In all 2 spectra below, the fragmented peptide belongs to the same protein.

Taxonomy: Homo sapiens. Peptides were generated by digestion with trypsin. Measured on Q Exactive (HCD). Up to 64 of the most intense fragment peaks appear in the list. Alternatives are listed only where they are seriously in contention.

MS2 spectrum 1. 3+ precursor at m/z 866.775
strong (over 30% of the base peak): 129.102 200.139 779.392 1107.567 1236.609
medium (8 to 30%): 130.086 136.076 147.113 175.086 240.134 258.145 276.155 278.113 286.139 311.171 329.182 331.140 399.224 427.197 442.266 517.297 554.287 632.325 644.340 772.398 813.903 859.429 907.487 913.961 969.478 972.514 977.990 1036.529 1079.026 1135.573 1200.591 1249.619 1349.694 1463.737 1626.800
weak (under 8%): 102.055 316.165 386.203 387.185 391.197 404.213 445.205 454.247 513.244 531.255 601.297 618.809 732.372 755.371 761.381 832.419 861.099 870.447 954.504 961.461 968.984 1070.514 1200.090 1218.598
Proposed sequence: AKELW[Oxidation]QSIYNLEAEKFDLQEK 0.90
Interpreted peaks: 102.055 = E immonium; 129.102 = y1-H2O; 130.086 = y1-NH3; 136.076 = Y immonium; 147.113 = y1; 200.139 = b2; 258.145 = y2-H2O; 276.155 = y2; 278.113 = int. YN; 311.171 = b3-H2O; 316.165 = int. LW[Oxidation]; 329.182 = b3; 331.140 = int. W[Oxidation]Q; 386.203 = y3-H2O; 387.185 = y3-NH3; 391.197 = int. IYN; 404.213 = y3; 427.197 = int. ELW[Oxidation]-H2O; 442.266 = b4; 445.205 = int. ELW[Oxidation]; 454.247 = y7++; 517.297 = y4; 531.255 = int. LW[Oxidation]QS; 554.287 = y9++; 618.809 = y10++; 632.325 = y5; 644.340 = b5; 732.372 = y12++; 755.371 = b6-NH3; 761.381 = y6-H2O; 772.398 = b6; 779.392 = y6; 813.903 = y13++; 859.429 = b7; 861.099 = parent-NH3+++; 870.447 = y14++; 907.487 = y7; 913.961 = y15++; 954.504 = b8-H2O; 968.984 = y16-H2O++; 969.478 = y16-NH3++; 972.514 = b8; 977.990 = y16++; 1036.529 = y8; 1070.514 = y17-NH3++; 1079.026 = y17++; 1107.567 = y9; 1135.573 = b9; 1200.090 = y19++; 1200.591 = y19++ iso1; 1218.598 = y10-H2O; 1236.609 = y10; 1249.619 = b10; 1349.694 = y11; 1463.737 = y12; 1626.800 = y13

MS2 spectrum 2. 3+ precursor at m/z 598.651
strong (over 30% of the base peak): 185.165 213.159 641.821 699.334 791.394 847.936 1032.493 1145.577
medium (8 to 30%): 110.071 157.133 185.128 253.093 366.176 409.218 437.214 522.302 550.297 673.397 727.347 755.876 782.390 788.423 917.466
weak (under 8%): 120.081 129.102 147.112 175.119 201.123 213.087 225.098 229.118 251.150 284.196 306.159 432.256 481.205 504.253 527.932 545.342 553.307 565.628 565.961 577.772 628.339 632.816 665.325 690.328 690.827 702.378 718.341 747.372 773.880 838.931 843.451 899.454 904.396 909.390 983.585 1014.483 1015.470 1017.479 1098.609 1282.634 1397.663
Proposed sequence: VLAIDHLN[Deamidated]EDQLREK 0.99
Interpreted peaks: 110.071 = H immonium; 129.102 = y1-H2O; 147.112 = y1; 157.133 = int. LA-CO; 185.128 = int. LA; 185.165 = a2; 201.123 = int. ID-CO; 213.159 = b2; 225.098 = int. DH-CO; 229.118 = int. ID; 251.150 = int. HL; 253.093 = int. DH; 284.196 = b3; 366.176 = int. IDH; 432.256 = y3; 437.214 = int. AIDH; 481.205 = int. DHLN[Deamidated]; 504.253 = y12+++; 527.932 = y13+++; 545.342 = y4; 565.628 = y14+++; 565.961 = y14+++ iso1; 632.816 = y10-H2O++; 641.821 = y10++; 673.397 = y5; 690.328 = y11-H2O++; 690.827 = y11-NH3++; 699.334 = y11++; 755.876 = y12++; 782.390 = y13-H2O++; 788.423 = y6; 791.394 = y13++; 838.931 = y14-H2O++; 847.936 = y14++; 899.454 = y7-H2O; 917.466 = y7; 1014.483 = y8-H2O; 1015.470 = y8-NH3; 1032.493 = y8; 1145.577 = y9; 1282.634 = y10; 1397.663 = y11

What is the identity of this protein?
Troponin T, cardiac muscle (TNNT2, P45379).

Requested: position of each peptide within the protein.
VLAIDHLNEDQLREK (228-242), AKELWQSIYNLEAEKFDLQEK (243-263).

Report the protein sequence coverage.
36 of 298 residues covered (12%).